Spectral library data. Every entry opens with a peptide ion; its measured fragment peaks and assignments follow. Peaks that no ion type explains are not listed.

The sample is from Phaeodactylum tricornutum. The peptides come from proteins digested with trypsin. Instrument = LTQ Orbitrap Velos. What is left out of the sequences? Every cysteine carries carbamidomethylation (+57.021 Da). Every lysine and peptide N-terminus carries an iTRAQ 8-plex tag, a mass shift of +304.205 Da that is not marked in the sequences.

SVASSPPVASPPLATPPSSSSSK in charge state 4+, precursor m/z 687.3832
305.209 <10> <intact tag>
308.196 <6> <int(PPL)>
451.315 <30> <y1>
538.346 <11> <y2>
540.794 <100> <y8++>
625.375 <8> <y3>
649.383 <8> <b4>
712.404 <6> <y4>
718.404 <20> <b5-H2O>
736.411 <32> <b5>
771.933 <8> <y13-NH3++>
780.430 <17> <y13++>
780.934 <25> <y13++ M+1>
983.525 <15> <y7>
1029.588 <7> <b8>
1080.582 <19> <y8>
1100.628 <7> <b9>
1169.645 <6> <b10-H2O>
1187.655 <17> <b10>
Conf.: 0.99

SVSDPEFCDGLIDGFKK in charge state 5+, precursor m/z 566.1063
227.103 <10> <int(PE)>
229.118 <7> <int(ID)>
286.138 <6> <int(DGL)>
305.210 <13> <intact tag>
308.105 <5> <int(FC)>
333.087 <6> <int(CDG)>
392.242 <24> <b1>
439.276 <6> <y6+++>
442.311 <28> <y2++>
451.314 <32> <y1>
491.310 <20> <b2>
515.846 <10> <y3++>
544.354 <44> <y4++>
578.346 <9> <b3>
592.857 <6> <y5-H2O++>
601.868 <100> <y5++>
658.410 <62> <y6++>
693.368 <63> <b4>
712.051 <31> <y13+++>
743.464 <9> <y8++>
800.986 <12> <y9++>
880.994 <6> <y10++>
919.465 <19> <b6>
954.513 <6> <y11++>
1066.528 <12> <b7>
1398.603 <6> <b10>
Conf.: 0.99

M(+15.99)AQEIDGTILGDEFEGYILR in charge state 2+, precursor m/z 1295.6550
136.075 <9> <imm(Y)>
175.119 <91> <y1>
288.204 <9> <y2>
452.250 <39> <b1>
523.279 <13> <b2>
564.351 <8> <y4>
587.342 <34> <b3-CH4SO>
621.373 <85> <y5>
651.342 <9> <b3>
716.388 <49> <b4-CH4SO>
780.386 <13> <b4>
897.488 <31> <y7>
1008.490 <12> <b6>
1026.527 <100> <y8>
1198.580 <35> <y10>
1311.665 <35> <y11>
1424.716 <10> <y12>
1582.812 <88> <y14>
1697.830 <18> <y15>
Conf.: 0.99

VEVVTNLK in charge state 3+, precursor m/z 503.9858
102.055 <4> <imm(E)>
183.113 <5> <int(VT-H2O)>
201.123 <6> <int(VT)>
216.097 <8> <int(TN)>
305.210 <18> <intact tag>
404.278 <72> <b1>
451.315 <100> <y1>
533.320 <65> <b2>
564.399 <21> <y2>
604.392 <6> <a3>
632.388 <71> <b3>
678.440 <15> <y3>
731.458 <19> <b4>
762.466 <11> <y4-NH3>
779.488 <14> <y4>
814.495 <6> <b5-H2O>
832.503 <4> <b5>
946.547 <8> <b6>
Conf.: 0.99

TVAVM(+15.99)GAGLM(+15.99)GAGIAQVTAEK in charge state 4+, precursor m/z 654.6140
101.071 <11> <imm(Q)>
173.092 <11> <int(TA)>
200.103 <18> <int(AQ)>
205.064 <10> <int(M(+15.99)G)>
305.208 <10> <intact tag>
333.122 <8> <int(M(+15.99)GAG)>
376.725 <13> <y4++>
406.256 <7> <b1>
451.315 <73> <y1>
481.282 <7> <y6-H2O++>
505.326 <21> <b2>
562.348 <8> <y2-H2O>
576.361 <43> <b3>
580.356 <69> <y2>
651.394 <60> <y3>
675.431 <43> <b4>
752.442 <100> <y4>
822.467 <16> <b5>
851.508 <29> <y5>
879.486 <14> <b6>
950.522 <19> <b7>
979.572 <13> <y6>
1007.547 <36> <b8>
1050.602 <13> <y7>
1120.626 <19> <b9>
Conf.: 0.99

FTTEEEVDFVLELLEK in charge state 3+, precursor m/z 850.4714
102.055 <9> <imm(E)>
215.138 <12> <int(LE-CO)>
243.134 <25> <int(LE)>
259.093 <12> <int(EE)>
305.211 <17> <intact tag>
362.171 <12> <int(VDF)>
451.314 <84> <y1>
452.281 <25> <b1>
553.329 <9> <b2>
562.345 <11> <y2-H2O>
580.357 <79> <y2>
654.377 <7> <b3>
693.440 <65> <y3>
783.411 <22> <b4>
806.527 <31> <y4>
912.457 <22> <b5>
935.576 <21> <y5>
1041.497 <45> <b6>
1048.654 <24> <y6>
1140.566 <17> <b7>
1255.594 <100> <b8>
1276.762 <7> <y8-H2O>
1402.661 <39> <b9>
1501.734 <24> <b10>
Conf.: 0.99